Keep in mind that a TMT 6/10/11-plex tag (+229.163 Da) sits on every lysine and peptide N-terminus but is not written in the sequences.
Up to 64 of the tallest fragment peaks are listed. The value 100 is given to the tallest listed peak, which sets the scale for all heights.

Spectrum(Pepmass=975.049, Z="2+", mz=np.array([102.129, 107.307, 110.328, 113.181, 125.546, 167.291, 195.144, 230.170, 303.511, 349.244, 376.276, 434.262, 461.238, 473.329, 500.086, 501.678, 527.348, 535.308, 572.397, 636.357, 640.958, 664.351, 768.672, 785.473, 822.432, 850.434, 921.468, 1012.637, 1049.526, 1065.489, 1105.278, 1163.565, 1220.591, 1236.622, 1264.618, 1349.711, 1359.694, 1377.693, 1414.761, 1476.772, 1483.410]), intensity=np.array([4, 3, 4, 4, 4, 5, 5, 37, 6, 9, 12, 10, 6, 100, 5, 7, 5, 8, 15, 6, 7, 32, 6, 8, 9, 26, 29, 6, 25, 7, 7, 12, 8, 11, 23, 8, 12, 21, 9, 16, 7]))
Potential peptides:
#1 FGTEWAQNTIVPK [firm]
Mods: only the fixed ones
Monoisotopic mass: 1948.0824 Da
Bonds covered: 11 of 12
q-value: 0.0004
Assigned peaks:
  473.33 y2
  230.17 tag ion
  664.35 b4
  921.47 b6
  850.43 b5
  1049.53 b7
  1264.62 b9
  1377.69 b10
  1476.77 b11
  572.40 y3
  376.28 y1
  1163.57 b8
  1359.69 b10-H2O
  1236.62 a9
  434.26 b2
  349.24 a1
  822.43 a5
  535.31 b3
  1349.71 a10
  636.36 a4

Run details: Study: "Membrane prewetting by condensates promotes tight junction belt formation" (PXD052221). This sample is of Canis lupus familiaris origin. The peptides result from digestion with trypsin. Instrument = Orbitrap Fusion Lumos.